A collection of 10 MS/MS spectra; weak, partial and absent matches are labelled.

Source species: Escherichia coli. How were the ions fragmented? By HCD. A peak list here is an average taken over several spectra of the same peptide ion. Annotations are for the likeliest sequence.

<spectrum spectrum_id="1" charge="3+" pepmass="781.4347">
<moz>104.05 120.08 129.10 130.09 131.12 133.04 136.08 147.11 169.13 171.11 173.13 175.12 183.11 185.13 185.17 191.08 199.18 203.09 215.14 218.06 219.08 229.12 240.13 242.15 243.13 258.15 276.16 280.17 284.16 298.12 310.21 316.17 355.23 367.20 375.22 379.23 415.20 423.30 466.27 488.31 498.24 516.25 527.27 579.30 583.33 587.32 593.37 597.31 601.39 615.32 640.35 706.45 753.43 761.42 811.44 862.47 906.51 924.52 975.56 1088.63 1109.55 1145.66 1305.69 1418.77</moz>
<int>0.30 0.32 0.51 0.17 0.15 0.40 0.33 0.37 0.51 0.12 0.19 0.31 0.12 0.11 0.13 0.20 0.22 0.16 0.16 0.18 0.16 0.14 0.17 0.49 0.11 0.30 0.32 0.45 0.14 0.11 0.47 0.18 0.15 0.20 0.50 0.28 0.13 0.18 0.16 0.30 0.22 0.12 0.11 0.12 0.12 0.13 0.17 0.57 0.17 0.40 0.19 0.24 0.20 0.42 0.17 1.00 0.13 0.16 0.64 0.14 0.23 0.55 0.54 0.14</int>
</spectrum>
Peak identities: M immonium 104.05 | y1-H2O 129.10 | y1-NH3 130.09 | C(cam) immonium 133.04 | y1 147.11 | internal GL 171.11 | a2 191.08 | internal LT 215.14 | internal C[Carbamidomethyl]G 218.06 | b2 219.08 | internal VE 229.12 | y2-H2O 258.15 | y2 276.16 | internal SPV 284.16 | b3-H2O 298.12 | internal PVL 310.21 | y3 375.22 | b4 415.20 | internal PVLI 423.30 | y4 488.31 | b5-H2O 498.24 | b5 516.25 | internal PVLIC[Carbamidomethyl] 583.33 | a6 587.32 | internal PVTVPV 593.37 | b6-H2O 597.31 | y5 601.39 | b6 615.32 | internal PVLIC[Carbamidomethyl]G 640.35 | y6 761.42 | b8 811.44 | y7 862.47 | b9-H2O 906.51 | b9 924.52 | y8 975.56 | y9 1088.63 | y10 1145.66 | y11 1305.69 | y12 1418.77
Best match: MSPVTVPVLIC[Carbamidomethyl]GLLTC[Carbamidomethyl]LLVEK [almost certain, 99%]
Bond coverage: 17 of 20; Protein: Na(+)/H(+) antiporter NhaB (nhaB, P0AFA7); Taxon: Escherichia coli

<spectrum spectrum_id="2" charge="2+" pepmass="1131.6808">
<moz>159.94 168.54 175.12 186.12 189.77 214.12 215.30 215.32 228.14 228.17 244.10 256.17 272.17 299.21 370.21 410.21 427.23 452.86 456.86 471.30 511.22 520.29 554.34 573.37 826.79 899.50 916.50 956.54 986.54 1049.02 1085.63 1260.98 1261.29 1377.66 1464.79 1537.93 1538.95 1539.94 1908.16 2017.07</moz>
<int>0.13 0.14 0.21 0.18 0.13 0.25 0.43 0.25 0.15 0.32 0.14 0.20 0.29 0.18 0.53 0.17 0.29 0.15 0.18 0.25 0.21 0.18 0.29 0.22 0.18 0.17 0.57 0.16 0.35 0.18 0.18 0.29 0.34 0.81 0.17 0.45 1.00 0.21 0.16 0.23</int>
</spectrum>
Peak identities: y1 175.12 | a2 186.12 | b2 214.12 | internal AAL 256.17 | y2 272.17 | internal LGK 299.21 | b5-NH3 410.21 | b5 427.23 | y4 471.30 | y14 1537.93
Best match: NVAAALGKPLSELTVTILAKPR [highly likely, 90%]
Bond coverage: 6 of 21; Protein: Fructose-1,6-bisphosphatase 1 class 2 (glpX, P0A9C9); Taxon: Escherichia coli

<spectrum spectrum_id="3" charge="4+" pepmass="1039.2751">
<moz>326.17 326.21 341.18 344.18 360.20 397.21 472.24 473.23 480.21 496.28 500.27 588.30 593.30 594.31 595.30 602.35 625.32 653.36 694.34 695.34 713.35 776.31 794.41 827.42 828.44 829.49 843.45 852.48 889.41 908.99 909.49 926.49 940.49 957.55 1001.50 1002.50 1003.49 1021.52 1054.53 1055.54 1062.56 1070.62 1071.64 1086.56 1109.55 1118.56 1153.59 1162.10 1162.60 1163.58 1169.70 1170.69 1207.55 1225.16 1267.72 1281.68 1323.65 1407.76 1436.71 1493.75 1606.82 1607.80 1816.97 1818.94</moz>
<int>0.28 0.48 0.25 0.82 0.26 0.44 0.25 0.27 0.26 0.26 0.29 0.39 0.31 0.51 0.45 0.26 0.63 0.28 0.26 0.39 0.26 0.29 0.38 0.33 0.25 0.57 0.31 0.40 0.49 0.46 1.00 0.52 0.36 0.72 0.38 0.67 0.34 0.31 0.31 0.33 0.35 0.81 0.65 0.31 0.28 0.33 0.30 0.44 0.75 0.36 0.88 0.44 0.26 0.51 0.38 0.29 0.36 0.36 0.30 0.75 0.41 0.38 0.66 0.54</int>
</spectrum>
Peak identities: y5 602.35 | b7 776.31 | y7 829.49 | b8 889.41 | y8-NH3 940.49 | y8 957.55 | b9 1002.50 | b9 M+1 1003.49 | y9 1070.62 | y9 M+1 1071.64 | y10 1169.70 | y10 M+1 1170.69 | y22(2+) 1225.16 | y23(2+) 1281.68
Best match: MVESEAELLSEDQMLGAVVFGHEQQQVVIQNINELVK [highly likely, 90%]
Bond coverage: 10 of 36

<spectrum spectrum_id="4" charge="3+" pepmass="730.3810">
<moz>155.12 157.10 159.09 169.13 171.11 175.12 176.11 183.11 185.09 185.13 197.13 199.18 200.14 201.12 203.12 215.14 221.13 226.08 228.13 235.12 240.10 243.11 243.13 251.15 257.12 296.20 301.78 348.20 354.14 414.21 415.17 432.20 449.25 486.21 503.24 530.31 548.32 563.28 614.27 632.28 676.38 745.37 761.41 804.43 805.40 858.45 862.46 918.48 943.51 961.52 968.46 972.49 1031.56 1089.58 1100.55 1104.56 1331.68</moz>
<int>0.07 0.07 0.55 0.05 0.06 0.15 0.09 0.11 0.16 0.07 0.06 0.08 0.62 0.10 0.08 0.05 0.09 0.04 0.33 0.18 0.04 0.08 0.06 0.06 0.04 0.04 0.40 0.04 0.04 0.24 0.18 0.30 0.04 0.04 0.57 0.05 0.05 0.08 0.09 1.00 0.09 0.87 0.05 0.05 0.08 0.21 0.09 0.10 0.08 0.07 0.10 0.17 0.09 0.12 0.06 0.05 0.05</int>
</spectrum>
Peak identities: W immonium 159.09 | y1 175.12 | internal TV-H2O 183.11 | internal LT-H2O 197.13 | a2 200.14 | internal TV 201.12 | internal LT 215.14 | b2 228.13 | internal PH 235.12 | internal QN 243.11 | internal IE 243.13 | internal HL 251.15 | internal QQ 257.12 | internal PHL 348.20 | b3 414.21 | y3-NH3 415.17 | y3 432.20 | internal PHLT 449.25 | y4-NH3 486.21 | y4 503.24 | internal PHLTV 548.32 | y5-H2O 614.27 | y5 632.28 | internal PHLTVQ 676.38 | y6 745.37 | b6 761.41 | y7 858.45 | b7 862.46 | b8-H2O 943.51 | b8 961.52 | y8 972.49 | b9 1089.58 | y9 1100.55 | b11 1331.68
Best match: NLWPHLTVQQNLIEAPC[Carbamidomethyl]R [almost certain, 99%]
Bond coverage: 13 of 17; Protein: Arginine transport ATP-binding protein ArtP (artP, P0AAF6); Taxon: Escherichia coli

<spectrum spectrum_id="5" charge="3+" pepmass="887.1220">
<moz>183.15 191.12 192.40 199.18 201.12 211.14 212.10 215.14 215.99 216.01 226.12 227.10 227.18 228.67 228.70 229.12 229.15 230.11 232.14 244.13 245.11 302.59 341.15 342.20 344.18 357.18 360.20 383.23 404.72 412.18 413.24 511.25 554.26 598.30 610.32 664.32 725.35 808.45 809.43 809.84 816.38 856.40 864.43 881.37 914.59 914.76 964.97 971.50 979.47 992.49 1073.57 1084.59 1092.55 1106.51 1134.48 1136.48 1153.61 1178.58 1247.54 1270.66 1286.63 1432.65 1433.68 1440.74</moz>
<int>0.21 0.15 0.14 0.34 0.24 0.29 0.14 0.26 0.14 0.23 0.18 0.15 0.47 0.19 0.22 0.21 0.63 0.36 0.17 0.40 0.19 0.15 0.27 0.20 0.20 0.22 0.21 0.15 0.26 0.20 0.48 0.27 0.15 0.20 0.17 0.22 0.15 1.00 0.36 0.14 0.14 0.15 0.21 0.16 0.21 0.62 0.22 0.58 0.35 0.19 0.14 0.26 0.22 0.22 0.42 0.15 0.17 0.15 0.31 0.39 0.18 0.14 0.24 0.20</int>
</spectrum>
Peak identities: internal AAS-H2O 212.10 | internal AAS 230.11 | y2 232.14 | b3 341.15 | internal GLGE 357.18 | y8(2+) 404.72 | b4 412.18 | internal LGEI 413.24 | b5 511.25 | y6 598.30 | b6 610.32 | b7 725.35 | y8 808.45 | y9 971.50 | y10 1084.59 | b10 1106.51 | y12 1270.66 | y14 1440.74
Best match: PDQAVVDFYALGLGEIYPIAASHGR [almost certain, 99%]
Bond coverage: 13 of 24

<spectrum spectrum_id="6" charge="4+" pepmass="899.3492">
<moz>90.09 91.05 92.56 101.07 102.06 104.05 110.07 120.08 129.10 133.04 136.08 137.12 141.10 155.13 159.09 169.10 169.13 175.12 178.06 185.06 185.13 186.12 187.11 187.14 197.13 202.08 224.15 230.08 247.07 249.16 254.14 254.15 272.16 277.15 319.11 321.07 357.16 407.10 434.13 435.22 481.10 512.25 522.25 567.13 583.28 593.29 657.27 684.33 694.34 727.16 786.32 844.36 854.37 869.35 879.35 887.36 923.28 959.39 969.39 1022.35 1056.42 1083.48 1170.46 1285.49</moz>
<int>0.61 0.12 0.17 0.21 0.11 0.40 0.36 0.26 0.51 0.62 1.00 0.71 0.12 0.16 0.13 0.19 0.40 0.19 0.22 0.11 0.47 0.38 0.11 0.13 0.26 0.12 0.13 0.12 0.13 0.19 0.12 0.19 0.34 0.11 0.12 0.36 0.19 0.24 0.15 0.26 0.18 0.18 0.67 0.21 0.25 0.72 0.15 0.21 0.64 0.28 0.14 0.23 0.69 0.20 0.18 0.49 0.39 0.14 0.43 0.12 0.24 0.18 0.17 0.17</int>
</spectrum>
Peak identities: E immonium 102.06 | M immonium 104.05 | C(cam) immonium 133.04 | Y immonium 136.08 | y1 175.12 | y4 512.25 | y5 583.28 | y6 684.33 | y7 844.36 | y8 959.39
Best match: MSKC[Carbamidomethyl]SADETPVC[Carbamidomethyl]CCMDVGTIMDNSDC[Carbamidomethyl]TASYSR [about even, 60%]

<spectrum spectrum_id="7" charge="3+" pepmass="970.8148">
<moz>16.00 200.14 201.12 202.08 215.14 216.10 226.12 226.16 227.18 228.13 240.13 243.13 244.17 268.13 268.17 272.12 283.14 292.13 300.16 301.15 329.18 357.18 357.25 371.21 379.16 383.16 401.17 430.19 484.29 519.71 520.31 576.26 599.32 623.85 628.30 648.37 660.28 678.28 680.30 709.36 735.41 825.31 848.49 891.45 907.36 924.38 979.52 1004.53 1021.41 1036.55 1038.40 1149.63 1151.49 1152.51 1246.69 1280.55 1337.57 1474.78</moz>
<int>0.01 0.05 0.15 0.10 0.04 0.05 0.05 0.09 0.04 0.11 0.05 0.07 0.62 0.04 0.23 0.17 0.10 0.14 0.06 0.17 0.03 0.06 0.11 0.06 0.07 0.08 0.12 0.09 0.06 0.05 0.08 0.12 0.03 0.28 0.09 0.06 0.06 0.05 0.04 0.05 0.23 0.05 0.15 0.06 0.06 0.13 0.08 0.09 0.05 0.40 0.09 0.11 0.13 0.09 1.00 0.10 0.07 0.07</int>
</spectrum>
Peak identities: internal NL-CO 200.14 | internal IS 201.12 | b2 202.08 | internal LE-CO 215.14 | internal SQ 216.10 | y2-H2O 226.16 | internal NL 228.13 | internal LE 243.13 | y2 244.17 | internal PLG 268.17 | internal GVD 272.12 | b3-H2O 283.14 | internal QY 292.13 | internal LEG 300.16 | b3 301.15 | internal ISQ 329.18 | internal NLE 357.18 | y3 357.25 | internal SQY 379.16 | internal EGVD 401.17 | b4 430.19 | y4 520.31 | internal PLGMIS 599.32 | y11(2+) 623.85 | y5 648.37 | b6 678.28 | y6 735.41 | b7 825.31 | y7 848.49 | b8-NH3 907.36 | b8 924.38 | y8 979.52 | y9 1036.55 | y10 1149.63 | y11 1246.69 | b11 1280.55 | b12 1337.57 | y13 1474.78
Best match: NSVETM[Oxidation]M[Oxidation]VNLEGVDIPLGMISQYLPK [almost certain, 99%]
Bond coverage: 19 of 25; Protein: D-tagatose-1,6-bisphosphate aldolase subunit GatZ (gatZ, P0C8J8); Taxon: Escherichia coli

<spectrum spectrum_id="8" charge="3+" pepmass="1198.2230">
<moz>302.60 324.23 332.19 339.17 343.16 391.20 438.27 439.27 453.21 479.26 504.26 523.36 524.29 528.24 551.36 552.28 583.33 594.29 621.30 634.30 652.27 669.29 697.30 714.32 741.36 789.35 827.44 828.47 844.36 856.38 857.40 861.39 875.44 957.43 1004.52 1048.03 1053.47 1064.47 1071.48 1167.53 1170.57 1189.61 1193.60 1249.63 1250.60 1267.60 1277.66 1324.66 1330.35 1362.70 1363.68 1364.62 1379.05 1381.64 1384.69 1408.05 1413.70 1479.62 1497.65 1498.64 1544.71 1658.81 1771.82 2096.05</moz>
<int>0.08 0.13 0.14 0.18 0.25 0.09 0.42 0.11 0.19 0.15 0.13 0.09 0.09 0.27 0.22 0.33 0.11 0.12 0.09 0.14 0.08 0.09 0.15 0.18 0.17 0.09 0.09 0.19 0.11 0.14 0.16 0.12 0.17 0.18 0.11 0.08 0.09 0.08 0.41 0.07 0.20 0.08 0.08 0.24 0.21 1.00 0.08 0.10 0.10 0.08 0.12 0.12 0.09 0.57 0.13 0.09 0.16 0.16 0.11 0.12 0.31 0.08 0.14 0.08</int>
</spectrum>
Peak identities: internal PLL 324.23 | y3 332.19 | b3 343.16 | internal LYN 391.20 | y4 479.26 | b5 528.24 | y5 594.29 | y11(2+) 634.30 | b6-NH3 697.30 | b6 714.32 | y6 741.36 | b7-NH3 844.36 | y7 856.38 | b7 861.39 | y8 957.43 | y9-H2O 1053.47 | y9 1071.48 | y11 1267.60 | y12-NH3 1364.62 | y12 1381.64 | b13-H2O 1479.62 | b13 1497.65 | b13 M+1 1498.64 | y13 1544.71 | y18 2096.05
Best match: NDINAWFGYDDSVPLLDLYNPVNTDFDFNAK [almost certain, 99%]
Bond coverage: 15 of 30

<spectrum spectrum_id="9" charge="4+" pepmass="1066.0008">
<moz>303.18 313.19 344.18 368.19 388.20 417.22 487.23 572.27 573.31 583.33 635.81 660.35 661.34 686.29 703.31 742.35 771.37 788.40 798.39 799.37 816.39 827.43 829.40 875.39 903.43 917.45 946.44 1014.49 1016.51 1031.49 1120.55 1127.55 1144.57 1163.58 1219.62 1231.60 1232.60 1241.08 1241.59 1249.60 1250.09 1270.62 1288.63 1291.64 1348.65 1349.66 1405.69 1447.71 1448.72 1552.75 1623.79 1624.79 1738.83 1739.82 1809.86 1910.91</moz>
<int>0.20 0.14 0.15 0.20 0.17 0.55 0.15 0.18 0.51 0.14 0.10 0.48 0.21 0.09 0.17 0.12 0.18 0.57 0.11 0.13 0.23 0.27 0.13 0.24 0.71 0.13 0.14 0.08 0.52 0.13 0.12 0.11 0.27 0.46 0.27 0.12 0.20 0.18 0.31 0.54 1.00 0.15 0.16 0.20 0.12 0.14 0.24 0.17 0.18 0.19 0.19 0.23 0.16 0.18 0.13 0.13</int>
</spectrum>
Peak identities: y2 303.18 | b4-H2O 368.19 | y3 417.22 | b6 572.27 | y5 573.31 | y6 660.35 | b7 703.31 | y7-NH3 771.37 | y7 788.40 | b8-H2O 798.39 | b8-NH3 799.37 | b8 816.39 | y8 903.43 | b9 917.45 | y9 1016.51 | b11-H2O 1127.55 | y10 1163.58 | b12 1232.60 | y23-H2O(2+) 1241.08 | y23-H2O(2+) M+1 1241.59 | y23(2+) 1250.09 | y11 1291.64 | y12 1405.69 | y13 1552.75 | y14 1623.79 | y14 M+1 1624.79 | y15 1738.83 | y15 M+1 1739.82 | y16 1809.86 | y17 1910.91
Best match: NASLGEMITN[Deamidated]LSGMGVSVPN[Deamidated]GFATTADAFNQFLDQSGVNQR [highly likely, 85%]; else NASLGEMITNLSGMGVSVPN[Deamidated]GFATTADAFN[Deamidated]QFLDQSGVNQR [less likely, 15%]
These differ only in where the modification sits.
Bond coverage: 21 of 40; Protein: Phosphoenolpyruvate synthase (ppsA, P23538); Taxon: Escherichia coli

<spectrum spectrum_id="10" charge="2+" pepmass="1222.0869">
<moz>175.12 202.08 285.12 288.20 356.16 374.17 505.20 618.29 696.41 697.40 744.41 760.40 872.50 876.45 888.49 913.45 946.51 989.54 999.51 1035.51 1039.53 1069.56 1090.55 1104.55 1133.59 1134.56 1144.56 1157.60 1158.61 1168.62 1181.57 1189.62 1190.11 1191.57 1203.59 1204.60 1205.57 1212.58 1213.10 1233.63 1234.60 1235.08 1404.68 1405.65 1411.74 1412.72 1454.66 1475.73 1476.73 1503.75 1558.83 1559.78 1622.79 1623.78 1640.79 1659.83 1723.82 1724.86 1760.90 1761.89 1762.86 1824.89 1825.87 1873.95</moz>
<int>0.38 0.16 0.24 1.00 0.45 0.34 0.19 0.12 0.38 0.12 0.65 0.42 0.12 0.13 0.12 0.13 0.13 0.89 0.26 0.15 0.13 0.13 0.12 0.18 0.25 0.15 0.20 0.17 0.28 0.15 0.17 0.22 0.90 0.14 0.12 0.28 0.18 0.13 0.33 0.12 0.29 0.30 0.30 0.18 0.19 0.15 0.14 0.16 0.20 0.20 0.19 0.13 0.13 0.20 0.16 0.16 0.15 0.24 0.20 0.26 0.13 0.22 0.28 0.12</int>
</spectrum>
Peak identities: y1 175.12 | b2 202.08 | b3-H2O 285.12 | y2 288.20 | b4-H2O 356.16 | b4 374.17 | b5 505.20 | b6 618.29 | y6 744.41 | y7 872.50 | y15(2+) 913.45 | y17(2+) 1035.51 | y9 1134.56 | prec-H2O(2+) 1213.10 | y10 1233.63 | y12-CH4SO 1412.72 | y12 1476.73 | y13-CH4SO 1559.78 | y13 1623.78 | y14 1724.86 | y15-CH4SO 1761.89 | y15 1825.87
Best match: NSTAMLTTFNEVN[Deamidated]M[Oxidation]KPIMDLR [highly likely, 95%]
Bond coverage: 13 of 20; Protein: Dihydrolipoyllysine-residue succinyltransferase component of 2-oxoglutarate dehydrogenase complex (sucB, P0AFG6); Taxon: Escherichia coli